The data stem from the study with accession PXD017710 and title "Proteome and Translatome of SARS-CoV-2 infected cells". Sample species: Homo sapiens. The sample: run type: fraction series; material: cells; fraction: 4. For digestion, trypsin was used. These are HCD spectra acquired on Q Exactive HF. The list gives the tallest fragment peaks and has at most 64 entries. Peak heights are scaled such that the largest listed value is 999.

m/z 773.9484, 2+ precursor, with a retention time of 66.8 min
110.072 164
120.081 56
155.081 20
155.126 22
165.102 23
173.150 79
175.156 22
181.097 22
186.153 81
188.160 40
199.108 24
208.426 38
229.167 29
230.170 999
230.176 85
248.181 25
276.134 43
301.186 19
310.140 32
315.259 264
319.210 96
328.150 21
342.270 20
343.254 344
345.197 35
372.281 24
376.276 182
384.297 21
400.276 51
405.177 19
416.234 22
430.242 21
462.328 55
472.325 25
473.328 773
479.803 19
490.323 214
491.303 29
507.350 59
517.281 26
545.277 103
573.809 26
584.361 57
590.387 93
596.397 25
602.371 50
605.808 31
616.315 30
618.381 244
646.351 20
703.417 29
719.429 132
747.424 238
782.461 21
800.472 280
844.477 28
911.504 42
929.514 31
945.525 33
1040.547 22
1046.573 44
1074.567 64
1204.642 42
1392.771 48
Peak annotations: 376.276 y1 +K[+229.1629], 473.328 y2 +P, 602.371 y3 +E, 703.417 y4 +T, 800.472 y5 +P, 929.514 y6 +E, 1204.642 y8 +FQ, 343.254 b1 +[+229.1629]-I, 490.323 b2 +F, 618.381 b3 +Q, 747.424 b4 +E, 844.477 b5 +P, 945.525 b6 +T, 1074.567 b7 +E, 584.361 y3-H2O, 782.461 y5-H2O, 911.504 y6-H2O, 1040.547 y7-NH3, 315.259 a1, 462.328 a2, 590.387 a3, 719.429 a4, 1046.573 a7, 181.097 internal PT-H2O, 199.108 internal PT, 276.134 internal FQ, 310.140 internal EPT-H2O, 328.150 internal EPT, 405.177 internal FQE, 120.081 immonium F, 230.170 intact tag
Call: [+229.1629]-IFQEPTEPK[+229.1629]
Est. probability: 99%
Next best: none in contention
Modified residues: a TMT 6/10/11-plex tag on the N-terminus and a TMT 6/10/11-plex tag on K9
Chemical formula: C66[13C]8H117N13[15N]2O20
Monoisotopic mass: 1545.8808 Da
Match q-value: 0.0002
Source protein: Ribonucleoside-diphosphate reductase subunit M2 (RRM2, P31350)
Position in protein: 51-59
Species: Homo sapiens
Neutral mass: 1545.882 Da
Residues the ladder does not order: none